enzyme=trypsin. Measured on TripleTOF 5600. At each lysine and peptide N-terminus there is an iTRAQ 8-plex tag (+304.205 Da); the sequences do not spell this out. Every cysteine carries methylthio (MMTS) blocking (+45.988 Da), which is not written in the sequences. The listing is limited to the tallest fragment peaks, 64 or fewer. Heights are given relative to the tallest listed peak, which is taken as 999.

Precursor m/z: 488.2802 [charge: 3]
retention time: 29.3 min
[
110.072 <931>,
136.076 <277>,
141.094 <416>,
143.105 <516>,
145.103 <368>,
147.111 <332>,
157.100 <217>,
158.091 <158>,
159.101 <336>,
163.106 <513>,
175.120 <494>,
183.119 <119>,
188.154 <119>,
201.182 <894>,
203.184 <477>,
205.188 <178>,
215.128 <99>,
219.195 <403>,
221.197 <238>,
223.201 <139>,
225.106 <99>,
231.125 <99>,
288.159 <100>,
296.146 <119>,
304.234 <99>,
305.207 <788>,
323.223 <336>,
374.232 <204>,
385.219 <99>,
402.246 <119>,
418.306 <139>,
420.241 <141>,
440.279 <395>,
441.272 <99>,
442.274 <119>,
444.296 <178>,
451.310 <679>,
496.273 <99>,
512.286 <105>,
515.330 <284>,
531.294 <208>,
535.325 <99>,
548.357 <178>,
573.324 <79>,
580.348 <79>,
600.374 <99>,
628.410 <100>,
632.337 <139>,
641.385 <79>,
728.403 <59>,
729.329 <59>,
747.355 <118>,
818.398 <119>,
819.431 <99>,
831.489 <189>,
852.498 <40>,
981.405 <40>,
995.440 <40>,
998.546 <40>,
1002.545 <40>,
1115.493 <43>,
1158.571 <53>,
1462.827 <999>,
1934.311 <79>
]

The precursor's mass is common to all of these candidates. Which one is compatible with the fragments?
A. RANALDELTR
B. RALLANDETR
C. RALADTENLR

It is C, RALADTENLR. In terms of matched b and y ions, the counts are 1 for A, 3 for B and 8 for C.

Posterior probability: 99%
Peak labels:
| m/z | ion |
|---|---|
| 175.120 | y1 |
| 402.246 | y3 |
| 531.294 | y4 |
| 632.337 | y5 |
| 747.355 | y6 |
| 818.398 | y7 |
| 323.223 | b3^2 |
| 831.489 | b5 |
| 158.091 | y1-NH3 |
| 385.219 | y3-NH3 |
| 515.330 | b2-NH3 |
| 628.410 | b3-NH3 |
| 1462.827 | precursor |